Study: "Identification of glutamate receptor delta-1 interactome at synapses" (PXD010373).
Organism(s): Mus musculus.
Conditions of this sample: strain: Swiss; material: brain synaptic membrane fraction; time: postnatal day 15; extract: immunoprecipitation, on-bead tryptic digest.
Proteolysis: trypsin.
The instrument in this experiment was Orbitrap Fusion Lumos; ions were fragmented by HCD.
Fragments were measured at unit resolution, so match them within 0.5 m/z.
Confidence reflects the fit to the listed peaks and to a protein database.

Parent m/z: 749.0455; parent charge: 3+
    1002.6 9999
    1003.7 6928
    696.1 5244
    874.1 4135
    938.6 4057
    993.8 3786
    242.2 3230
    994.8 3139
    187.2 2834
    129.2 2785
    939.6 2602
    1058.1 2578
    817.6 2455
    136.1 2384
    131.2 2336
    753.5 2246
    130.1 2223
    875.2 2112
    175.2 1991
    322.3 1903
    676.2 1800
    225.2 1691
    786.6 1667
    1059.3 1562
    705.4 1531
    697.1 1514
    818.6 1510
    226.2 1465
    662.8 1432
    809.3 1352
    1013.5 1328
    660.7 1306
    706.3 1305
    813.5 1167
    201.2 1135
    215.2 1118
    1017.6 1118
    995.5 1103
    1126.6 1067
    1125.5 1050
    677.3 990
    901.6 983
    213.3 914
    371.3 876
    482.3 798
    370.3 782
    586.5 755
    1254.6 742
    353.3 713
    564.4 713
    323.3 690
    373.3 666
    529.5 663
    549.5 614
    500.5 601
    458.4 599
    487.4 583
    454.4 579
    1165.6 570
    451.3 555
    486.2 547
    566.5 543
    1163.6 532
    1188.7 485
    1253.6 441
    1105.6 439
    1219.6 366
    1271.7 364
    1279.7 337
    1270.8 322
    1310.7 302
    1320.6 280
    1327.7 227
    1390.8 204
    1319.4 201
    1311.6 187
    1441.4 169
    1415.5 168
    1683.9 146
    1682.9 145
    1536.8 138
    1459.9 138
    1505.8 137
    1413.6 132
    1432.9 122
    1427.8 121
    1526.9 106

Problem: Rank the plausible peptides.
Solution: LQQELQDARDQNELLEFR [confident, 99%]

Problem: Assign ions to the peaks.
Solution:
m/z 175.2: y1
m/z 225.2: b2-NH3
m/z 242.2: b2
m/z 322.3: y2
m/z 353.3: b3-NH3
m/z 370.3: b3
m/z 451.3: y3
m/z 482.3: b4-NH3
m/z 564.4: y4
m/z 660.7: y10^2
m/z 696.1: y11^2
m/z 753.5: y12^2
m/z 817.6: y13^2
m/z 874.1: y14^2
m/z 938.6: y15^2
m/z 993.8: y16-H2O^2
m/z 1002.6: y16^2
m/z 1163.6: y9
m/z 1390.8: y11
m/z 1505.8: y12

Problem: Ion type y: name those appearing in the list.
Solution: y1, y2, y3, y4, y9, y10, y11, y12, y13, y14, y15 and y16.

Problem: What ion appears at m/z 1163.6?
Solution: m/z 1163.6 is identified as y9, representing the last 9 residues (DQNELLEFR), charge 1+.